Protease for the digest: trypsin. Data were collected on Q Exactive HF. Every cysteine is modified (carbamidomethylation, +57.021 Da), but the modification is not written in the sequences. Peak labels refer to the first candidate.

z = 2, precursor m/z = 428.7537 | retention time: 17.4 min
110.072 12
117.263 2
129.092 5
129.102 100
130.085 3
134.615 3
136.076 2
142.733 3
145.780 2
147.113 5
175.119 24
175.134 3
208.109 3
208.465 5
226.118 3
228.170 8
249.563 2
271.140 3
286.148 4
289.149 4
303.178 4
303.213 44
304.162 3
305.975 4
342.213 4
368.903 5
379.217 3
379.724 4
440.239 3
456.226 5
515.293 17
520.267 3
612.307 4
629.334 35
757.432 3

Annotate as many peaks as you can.
  175.119 y1
  303.213 y2
  515.293 y4
  629.334 y5
  757.432 y6
  379.217 y6++
  228.170 b2
  342.213 b3
  612.307 y5-NH3

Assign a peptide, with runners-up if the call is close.
VKNPDKR, secure, 99%

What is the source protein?
Sorting nexin-4 (SNX4, O95219), residues 213 to 219.

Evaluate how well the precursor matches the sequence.
Theoretical m/z 428.7536; mass error +0.2 ppm.